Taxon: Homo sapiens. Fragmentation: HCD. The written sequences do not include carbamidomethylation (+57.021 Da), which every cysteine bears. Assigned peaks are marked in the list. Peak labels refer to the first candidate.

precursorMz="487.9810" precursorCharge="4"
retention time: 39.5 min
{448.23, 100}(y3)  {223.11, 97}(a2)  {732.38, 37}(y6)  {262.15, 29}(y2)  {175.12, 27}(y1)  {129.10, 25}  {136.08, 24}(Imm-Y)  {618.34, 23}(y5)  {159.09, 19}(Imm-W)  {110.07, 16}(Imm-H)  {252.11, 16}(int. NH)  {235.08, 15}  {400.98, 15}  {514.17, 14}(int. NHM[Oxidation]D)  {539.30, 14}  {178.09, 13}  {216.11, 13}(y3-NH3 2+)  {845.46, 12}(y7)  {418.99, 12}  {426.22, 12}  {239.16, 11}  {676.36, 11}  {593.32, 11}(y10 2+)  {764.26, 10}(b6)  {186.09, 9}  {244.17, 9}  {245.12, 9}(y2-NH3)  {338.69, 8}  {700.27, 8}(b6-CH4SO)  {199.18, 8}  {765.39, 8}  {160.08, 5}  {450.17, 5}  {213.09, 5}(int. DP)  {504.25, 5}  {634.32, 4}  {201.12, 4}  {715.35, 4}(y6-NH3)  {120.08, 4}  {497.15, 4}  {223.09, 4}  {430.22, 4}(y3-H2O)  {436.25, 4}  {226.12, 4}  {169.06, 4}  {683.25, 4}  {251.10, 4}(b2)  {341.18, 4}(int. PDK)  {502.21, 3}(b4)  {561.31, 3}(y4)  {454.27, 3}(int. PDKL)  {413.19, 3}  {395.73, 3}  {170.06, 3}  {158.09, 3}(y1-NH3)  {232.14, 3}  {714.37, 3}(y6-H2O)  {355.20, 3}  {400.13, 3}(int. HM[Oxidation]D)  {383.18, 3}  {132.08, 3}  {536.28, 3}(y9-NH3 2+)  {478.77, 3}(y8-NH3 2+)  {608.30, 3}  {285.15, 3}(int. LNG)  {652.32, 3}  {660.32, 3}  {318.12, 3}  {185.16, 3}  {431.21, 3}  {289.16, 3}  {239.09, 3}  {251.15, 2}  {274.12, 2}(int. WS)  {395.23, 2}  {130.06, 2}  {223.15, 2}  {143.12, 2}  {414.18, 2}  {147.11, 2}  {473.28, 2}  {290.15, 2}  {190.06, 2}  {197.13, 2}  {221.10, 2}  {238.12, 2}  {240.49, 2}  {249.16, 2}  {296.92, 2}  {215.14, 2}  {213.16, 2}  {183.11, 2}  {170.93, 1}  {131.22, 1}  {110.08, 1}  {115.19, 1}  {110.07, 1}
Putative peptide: SYNHM[Oxidation]DPDKLNGLWSR (0.99)
Calculated mass: 1947.8897 Da; Precursor mass error: +2.6 ppm; Intensity explained: 62%; Order not shown by the fragments: S1-Y2, N3-H4, M5-D6, P7-K9